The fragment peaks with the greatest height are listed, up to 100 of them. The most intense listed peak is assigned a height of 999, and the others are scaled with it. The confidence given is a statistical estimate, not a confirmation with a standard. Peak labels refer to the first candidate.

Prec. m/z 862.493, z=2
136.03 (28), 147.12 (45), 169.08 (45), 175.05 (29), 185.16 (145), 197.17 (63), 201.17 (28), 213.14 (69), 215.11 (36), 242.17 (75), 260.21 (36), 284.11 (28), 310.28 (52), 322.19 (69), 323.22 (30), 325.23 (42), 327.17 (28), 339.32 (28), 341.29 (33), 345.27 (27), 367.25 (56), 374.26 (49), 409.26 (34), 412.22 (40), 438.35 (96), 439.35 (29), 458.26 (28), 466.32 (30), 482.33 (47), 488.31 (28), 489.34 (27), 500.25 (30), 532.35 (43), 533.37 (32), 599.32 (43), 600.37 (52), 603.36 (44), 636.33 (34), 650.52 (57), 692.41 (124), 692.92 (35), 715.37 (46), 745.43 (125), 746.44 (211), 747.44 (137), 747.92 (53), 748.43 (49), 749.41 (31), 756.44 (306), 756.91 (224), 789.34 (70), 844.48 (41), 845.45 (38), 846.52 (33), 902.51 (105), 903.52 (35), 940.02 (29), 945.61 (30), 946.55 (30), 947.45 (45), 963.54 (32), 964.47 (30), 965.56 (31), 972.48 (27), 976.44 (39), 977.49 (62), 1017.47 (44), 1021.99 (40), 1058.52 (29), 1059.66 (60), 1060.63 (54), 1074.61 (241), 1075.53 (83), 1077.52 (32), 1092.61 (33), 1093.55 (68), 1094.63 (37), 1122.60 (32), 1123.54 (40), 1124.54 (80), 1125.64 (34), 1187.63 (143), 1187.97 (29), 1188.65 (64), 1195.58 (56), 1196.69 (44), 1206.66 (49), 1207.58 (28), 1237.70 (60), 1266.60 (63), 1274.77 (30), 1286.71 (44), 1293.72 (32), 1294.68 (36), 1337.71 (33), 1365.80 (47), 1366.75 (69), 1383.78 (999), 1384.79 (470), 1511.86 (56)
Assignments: 1383.78 [y12] | 1384.79 [y12 isotope] | 756.44 [y13(2+)] | 1074.61 [y9] | 185.16 [a2] | 1187.63 [y10] | 692.41 [y12(2+)] | 902.51 [y7] | 438.35 [b4] | 1075.53 [y9 isotope] | 242.17 [y2-H2O] | 789.34 [y6] | 213.14 [b2] | 1366.75 [y12-NH3] | 650.52 [b6] | 1511.86 [y13] | 374.26 [y3] | 1365.80 [y12-H2O] | 147.12 [y1] | 1286.71 [y11] | 603.36 [y5] | 1017.47 [y8] | 260.21 [y2] | 903.52 [y7 isotope] | 341.29 [b3] | 439.35 [b4 isotope] | 489.34 [y4]
ID: VIKPVLGDLWNDNIK, 0.99
Modifications: none | Monoisotopic mass: 1722.9669 Da | Intensity explained: 51% | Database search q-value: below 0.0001 | Protein: Methionine adenosyltransferase (Nmar_0085, A9A124) | Protein's organism: Nitrosopumilus maritimus

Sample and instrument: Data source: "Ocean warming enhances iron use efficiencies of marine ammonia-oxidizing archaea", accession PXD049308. organism=Nitrosopumilus maritimus SCM1. Conditions of this sample: strain: SCM1; material: whole cells; medium: trace metal clean medium with 1 mM ammonia. The digesting enzyme was trypsin. The instrument was Orbitrap Fusion. MS2 resolution: low (0.5 m/z tolerance).